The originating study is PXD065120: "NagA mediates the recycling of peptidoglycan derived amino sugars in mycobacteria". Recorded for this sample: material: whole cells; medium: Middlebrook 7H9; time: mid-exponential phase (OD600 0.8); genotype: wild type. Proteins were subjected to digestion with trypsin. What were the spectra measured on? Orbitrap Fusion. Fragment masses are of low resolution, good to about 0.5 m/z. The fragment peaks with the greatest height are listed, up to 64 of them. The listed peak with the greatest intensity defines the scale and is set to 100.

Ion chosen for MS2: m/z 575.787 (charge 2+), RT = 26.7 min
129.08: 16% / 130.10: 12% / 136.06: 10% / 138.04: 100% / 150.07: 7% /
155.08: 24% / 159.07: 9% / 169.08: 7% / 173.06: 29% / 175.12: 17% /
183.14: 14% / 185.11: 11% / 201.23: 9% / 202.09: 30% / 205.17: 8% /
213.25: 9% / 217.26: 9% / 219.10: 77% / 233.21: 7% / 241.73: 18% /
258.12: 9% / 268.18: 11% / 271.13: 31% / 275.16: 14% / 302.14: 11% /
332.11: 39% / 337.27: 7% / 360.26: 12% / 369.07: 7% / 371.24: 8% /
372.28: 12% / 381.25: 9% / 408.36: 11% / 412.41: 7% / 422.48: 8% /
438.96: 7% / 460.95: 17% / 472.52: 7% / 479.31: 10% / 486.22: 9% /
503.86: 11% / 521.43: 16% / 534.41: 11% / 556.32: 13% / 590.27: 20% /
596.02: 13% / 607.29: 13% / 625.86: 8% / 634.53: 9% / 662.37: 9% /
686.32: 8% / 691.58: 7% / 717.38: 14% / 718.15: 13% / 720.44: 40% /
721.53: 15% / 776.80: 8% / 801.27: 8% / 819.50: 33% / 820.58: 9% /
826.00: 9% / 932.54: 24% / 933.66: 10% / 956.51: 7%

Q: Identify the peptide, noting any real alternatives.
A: AM[+15.9949]LVLQAHHD (99%)

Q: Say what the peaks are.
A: b2 (219.10) | y2 (271.13) | b3 (332.11) | y4 (479.31) | y5-NH3 (590.27) | y5 (607.29) | y6 (720.44) | y6 isotope (721.53) | y7 (819.50) | y7 isotope (820.58) | y8 (932.54) | y8 isotope (933.66)

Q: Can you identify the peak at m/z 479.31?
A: The signal at m/z 479.31 corresponds to y4, namely the last 4 residues (AHHD), charge 1+.